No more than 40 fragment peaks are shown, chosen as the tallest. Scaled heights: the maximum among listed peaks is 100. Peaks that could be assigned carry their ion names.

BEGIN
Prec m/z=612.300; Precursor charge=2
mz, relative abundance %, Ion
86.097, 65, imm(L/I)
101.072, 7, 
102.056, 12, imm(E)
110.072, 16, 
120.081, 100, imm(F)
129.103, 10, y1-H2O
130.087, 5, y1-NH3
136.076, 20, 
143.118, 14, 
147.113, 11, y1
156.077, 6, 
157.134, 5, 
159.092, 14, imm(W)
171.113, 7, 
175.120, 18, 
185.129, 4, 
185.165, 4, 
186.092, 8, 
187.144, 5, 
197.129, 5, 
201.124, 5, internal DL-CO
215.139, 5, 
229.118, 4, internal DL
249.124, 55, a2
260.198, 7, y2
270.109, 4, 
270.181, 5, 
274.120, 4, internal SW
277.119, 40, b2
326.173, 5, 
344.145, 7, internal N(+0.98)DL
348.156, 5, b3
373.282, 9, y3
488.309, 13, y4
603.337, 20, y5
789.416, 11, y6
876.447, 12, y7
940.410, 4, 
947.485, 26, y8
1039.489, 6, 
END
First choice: FEASWN(+0.98)DLLK
Confidence in the match: high, 99%
Other possibilities: none close
Molecular formula: C57H82N12O18
Calculated monoisotopic mass: 1222.5870 Da
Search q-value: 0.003
Source protein: Transaldolase (tal2, A0ABY3ZE15)
Organism: Streptomyces rimosus
Order not shown by the fragments: F1-E2

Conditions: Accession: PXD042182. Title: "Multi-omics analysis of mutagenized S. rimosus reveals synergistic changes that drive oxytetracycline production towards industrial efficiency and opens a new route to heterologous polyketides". Species of origin: Streptomyces rimosus subsp. rimosus. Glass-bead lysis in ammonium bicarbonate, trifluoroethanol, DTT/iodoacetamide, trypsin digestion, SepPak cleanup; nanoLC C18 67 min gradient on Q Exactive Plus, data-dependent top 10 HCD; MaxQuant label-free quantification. The sample: material: cells. Proteolysis: trypsin. Processing: isotope clusters collapsed and converted to charge 1; other peaks left as measured.